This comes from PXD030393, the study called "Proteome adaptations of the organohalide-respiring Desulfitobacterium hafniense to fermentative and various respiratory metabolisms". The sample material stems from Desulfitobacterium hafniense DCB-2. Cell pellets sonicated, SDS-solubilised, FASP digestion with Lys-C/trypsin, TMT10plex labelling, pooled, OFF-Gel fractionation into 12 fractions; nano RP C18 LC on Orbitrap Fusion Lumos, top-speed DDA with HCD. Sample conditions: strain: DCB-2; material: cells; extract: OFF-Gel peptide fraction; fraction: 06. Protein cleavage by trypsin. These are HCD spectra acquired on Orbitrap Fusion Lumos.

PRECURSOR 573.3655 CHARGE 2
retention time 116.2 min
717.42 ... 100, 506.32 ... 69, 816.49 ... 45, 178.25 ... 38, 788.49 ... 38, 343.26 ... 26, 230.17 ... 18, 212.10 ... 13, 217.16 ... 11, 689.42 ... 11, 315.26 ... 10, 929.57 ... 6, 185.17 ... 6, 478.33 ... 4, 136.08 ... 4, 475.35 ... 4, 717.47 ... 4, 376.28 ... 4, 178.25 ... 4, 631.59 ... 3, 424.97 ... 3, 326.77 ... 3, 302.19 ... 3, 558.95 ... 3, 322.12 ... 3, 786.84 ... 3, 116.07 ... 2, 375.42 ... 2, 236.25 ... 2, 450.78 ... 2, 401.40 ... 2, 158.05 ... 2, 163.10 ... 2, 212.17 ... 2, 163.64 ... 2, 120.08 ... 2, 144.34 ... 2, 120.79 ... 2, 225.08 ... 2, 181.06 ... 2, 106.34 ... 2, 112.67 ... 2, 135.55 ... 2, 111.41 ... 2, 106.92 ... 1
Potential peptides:
- (+229.16)-IYPNVIVV: fairly confident
Modified residues: a TMT 6/10/11-plex tag on the N-terminus
Theoretical neutral mass: 1144.7059 Da
Mass error: +9.2 ppm
Protein: 3-chloro-4-hydroxyphenylacetate reductive dehalogenase (cprA, P81594)
Taxon: Desulfitobacterium hafniense
Residues whose order the peaks leave open: P3-N4
Identified fragments:
717.42 → b4
506.32 → b2
816.49 → b5
788.49 → a5
343.26 → b1
230.17 → tag ion
212.10 → int(PN)
217.16 → y2
689.42 → a4
315.26 → a1
929.57 → b6
478.33 → a2
136.08 → Y immonium